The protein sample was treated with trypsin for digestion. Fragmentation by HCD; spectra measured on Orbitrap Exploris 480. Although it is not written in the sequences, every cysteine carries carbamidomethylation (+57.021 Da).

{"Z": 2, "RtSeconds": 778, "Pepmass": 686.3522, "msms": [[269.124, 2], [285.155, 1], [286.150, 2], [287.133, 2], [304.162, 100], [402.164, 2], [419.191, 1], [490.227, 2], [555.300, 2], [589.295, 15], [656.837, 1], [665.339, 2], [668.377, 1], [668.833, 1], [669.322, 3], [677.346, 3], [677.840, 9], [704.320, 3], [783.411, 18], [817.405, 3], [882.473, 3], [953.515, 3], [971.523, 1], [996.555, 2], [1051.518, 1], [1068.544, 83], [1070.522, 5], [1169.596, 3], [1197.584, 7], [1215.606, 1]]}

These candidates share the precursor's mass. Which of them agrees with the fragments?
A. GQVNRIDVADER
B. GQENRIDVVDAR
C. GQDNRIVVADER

Answer: A (GQVNRIDVADER).

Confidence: high
Assignments: {"304.162": "y2", "1068.544": "b10", "783.411": "b7", "589.295": "y5", "677.840": "p-NH3^2", "1197.584": "b11", "1070.522": "y9-NH3", "953.515": "b9", "677.346": "p-H2O^2", "1169.596": "y10-NH3", "704.320": "y6", "882.473": "b8", "817.405": "y7", "555.300": "b5", "287.133": "y2-NH3", "286.150": "y2-H2O", "402.164": "y3-NH3", "490.227": "y4", "285.155": "b3", "419.191": "y3", "1051.518": "b10-NH3", "668.377": "b6"}